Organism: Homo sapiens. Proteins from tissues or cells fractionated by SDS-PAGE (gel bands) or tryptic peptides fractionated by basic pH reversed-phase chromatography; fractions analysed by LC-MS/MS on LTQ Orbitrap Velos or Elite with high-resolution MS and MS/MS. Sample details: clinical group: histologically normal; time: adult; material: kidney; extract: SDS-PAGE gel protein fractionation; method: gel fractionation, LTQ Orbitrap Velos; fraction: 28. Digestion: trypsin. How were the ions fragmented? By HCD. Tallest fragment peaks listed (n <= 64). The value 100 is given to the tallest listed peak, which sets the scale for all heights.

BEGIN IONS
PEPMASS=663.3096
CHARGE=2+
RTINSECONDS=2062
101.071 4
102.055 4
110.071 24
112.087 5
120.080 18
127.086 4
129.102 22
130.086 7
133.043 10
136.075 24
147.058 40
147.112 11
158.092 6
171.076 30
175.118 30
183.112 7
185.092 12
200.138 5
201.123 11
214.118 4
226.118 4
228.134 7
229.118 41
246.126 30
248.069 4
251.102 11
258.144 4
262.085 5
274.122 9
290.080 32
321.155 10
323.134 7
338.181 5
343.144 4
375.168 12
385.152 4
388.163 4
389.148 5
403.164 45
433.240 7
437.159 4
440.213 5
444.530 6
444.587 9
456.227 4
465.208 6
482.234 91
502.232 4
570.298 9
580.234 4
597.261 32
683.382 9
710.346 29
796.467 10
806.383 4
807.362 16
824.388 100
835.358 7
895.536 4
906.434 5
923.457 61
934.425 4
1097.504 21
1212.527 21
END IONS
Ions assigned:
112.087 Imm-R-NH3
129.102 a1+
136.075 Imm-Y
158.092 y1-NH3+
175.118 y1+
200.138 NL-CO internal
201.123 LD-CO internal
214.118 VN internal
228.134 NL internal
229.118 LD internal
251.102 SY internal
321.155 y2-NH3+
338.181 y2+
375.168 a3+
385.152 b3-H2O+
403.164 b3+
465.208 y4-NH3+
482.234 y4+
502.232 b4+
580.234 y5-NH3+
597.261 y5+
710.346 y6+
806.383 y7-H2O+
807.362 y7-NH3+
824.388 y7+
906.434 y8-NH3+
923.457 y8+
Rank 1: [Carbamyl]-IDMVNLDGSYR
Certainty: very high, 99%
Lower-ranked matches: none
Modifications: carbamylation on the N-terminus
Monoisotopic mass: 1324.6082 Da
Error: -2.6 ppm
Protein match: Low-density lipoprotein receptor-related protein 2 (LRP2, P98164)
Taxon: Homo sapiens
Measured neutral mass: 1324.605 Da
Residues whose order the peaks leave open: I1-M3, G8-S9